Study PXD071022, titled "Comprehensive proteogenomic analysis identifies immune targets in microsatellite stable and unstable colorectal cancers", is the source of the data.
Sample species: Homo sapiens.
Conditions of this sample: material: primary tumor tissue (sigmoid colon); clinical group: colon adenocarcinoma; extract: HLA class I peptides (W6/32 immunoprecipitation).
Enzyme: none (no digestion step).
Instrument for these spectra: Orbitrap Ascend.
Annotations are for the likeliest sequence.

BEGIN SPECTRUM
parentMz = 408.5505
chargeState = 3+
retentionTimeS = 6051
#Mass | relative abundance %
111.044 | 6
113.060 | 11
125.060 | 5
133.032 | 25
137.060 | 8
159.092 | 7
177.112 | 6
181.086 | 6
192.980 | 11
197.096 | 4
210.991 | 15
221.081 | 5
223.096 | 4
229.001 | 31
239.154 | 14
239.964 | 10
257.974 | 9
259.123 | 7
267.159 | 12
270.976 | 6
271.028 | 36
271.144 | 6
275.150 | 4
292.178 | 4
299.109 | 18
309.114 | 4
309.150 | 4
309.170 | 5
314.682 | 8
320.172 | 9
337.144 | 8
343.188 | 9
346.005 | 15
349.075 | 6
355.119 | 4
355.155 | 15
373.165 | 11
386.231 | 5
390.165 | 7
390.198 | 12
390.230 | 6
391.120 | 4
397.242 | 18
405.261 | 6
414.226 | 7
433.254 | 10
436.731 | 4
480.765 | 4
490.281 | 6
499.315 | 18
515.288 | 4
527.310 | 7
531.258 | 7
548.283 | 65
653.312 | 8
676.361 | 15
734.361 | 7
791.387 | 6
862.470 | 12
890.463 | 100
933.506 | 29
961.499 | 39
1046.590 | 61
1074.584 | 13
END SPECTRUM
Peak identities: {"890.463": "b6", "548.283": "b4", "1046.590": "a8", "961.499": "b7", "933.506": "a7", "676.361": "y5", "1074.584": "b8", "862.470": "a6", "433.254": "b3", "320.172": "b2", "527.310": "int(WRAL)", "734.361": "b5", "531.258": "b4-NH3", "414.226": "int(WRA)", "159.092": "W immonium", "490.281": "y4", "405.261": "a3", "791.387": "y6", "436.731": "b6-H2O²⁺", "292.178": "a2"}
Peptide call: RYLDWRALM
Chance of being right: 99%
Modifications: none
Chemical formula: C56H86N16O13S
Calculated monoisotopic mass: 1222.6281 Da
Precursor error: +1.3 ppm
Species: Homo sapiens
Neutral mass: 1222.630 Da
Residues whose order the peaks leave open: R1-Y2